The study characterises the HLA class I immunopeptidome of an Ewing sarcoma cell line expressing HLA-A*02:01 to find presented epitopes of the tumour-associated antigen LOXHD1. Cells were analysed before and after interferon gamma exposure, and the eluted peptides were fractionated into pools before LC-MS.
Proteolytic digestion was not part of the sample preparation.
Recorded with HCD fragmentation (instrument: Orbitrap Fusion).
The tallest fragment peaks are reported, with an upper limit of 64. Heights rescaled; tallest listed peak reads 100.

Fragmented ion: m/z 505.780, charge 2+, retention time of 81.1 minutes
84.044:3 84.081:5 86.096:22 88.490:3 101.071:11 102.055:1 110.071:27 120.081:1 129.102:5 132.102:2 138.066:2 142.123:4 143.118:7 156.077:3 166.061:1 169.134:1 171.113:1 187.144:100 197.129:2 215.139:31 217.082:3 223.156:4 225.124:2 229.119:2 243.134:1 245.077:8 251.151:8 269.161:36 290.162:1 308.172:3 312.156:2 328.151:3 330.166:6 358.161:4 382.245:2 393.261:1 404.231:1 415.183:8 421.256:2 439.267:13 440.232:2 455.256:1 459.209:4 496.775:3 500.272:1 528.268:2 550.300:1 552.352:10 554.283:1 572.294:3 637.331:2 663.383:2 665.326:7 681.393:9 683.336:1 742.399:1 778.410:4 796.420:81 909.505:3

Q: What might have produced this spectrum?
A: TLDELGIHL (0.99)

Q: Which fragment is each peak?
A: 132.102 (y1+) | 269.161 (y2+) | 382.245 (y3+) | 439.267 (y4+) | 552.352 (y5+) | 681.393 (y6+) | 796.420 (y7+) | 909.505 (y8+) | 455.256 (y8++) | 215.139 (b2+) | 330.166 (b3+) | 459.209 (b4+) | 572.294 (b5+) | 742.399 (b7+) | 440.232 (b8++) | 251.151 (y2-H2O+) | 421.256 (y4-H2O+) | 663.383 (y6-H2O+) | 778.410 (y7-H2O+) | 197.129 (b2-H2O+) | 312.156 (b3-H2O+) | 554.283 (b5-H2O+) | 187.144 (a2+) | 496.775 (parent-H2O++) | 143.118 (int. LG-CO) | 171.113 (int. LG) | 217.082 (int. DE-CO) | 225.124 (int. EL-H2O) | 229.119 (int. LD) | 243.134 (int. EL) | 245.077 (int. DE) | 308.172 (int. GIH) | 358.161 (int. LDE) | 415.183 (int. DELG) | 84.044 (imm E-H2O) | 86.096 (imm L/I) | 102.055 (imm E) | 110.071 (imm H)

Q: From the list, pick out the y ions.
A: y1, y2, y3, y4, y5, y6, y7 and y8.

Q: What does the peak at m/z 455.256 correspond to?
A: m/z 455.256 is identified as y8++, representing the last 8 residues (LDELGIHL), charge 2+.